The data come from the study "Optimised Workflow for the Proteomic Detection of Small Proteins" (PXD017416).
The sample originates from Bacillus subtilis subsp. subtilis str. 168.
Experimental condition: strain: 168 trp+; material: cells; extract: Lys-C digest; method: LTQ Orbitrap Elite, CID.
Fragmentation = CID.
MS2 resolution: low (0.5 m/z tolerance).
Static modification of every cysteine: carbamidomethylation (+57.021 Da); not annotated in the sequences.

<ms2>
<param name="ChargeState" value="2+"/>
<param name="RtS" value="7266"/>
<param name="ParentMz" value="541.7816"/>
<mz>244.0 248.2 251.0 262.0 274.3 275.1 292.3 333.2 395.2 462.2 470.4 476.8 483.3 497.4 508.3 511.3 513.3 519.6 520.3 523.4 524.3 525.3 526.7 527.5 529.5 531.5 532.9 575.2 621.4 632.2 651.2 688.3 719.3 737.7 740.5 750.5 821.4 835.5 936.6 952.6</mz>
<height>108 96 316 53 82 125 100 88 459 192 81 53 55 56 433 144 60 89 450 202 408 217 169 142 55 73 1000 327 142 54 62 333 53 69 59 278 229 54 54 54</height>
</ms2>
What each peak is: 244.0 is b2-H2O+; 248.2 is y2+; 262.0 is b2+; 333.2 is b3+; 395.2 is y3+; 462.2 is b4+; 476.8 is y8++; 508.3 is y4+; 532.9 is p-H2O++; 575.2 is b5+; 621.4 is y5+; 688.3 is b6+; 750.5 is y6+; 821.4 is y7+; 835.5 is b7+; 936.6 is b8+; 952.6 is y8+
Candidate: (carb)-SMAEIIFTK, fairly high, 90%
Mods: carbamylation on the N-terminus
Molecular formula: C48H79N11O15S
Matched intensity: 56%
Bond coverage: 8 of 8
From protein: Cysteine desulfurase SufS (sufS, O32164)
Taxon: Bacillus subtilis
Precursor neutral mass: 1081.549 Da
Residues whose order the peaks leave open: none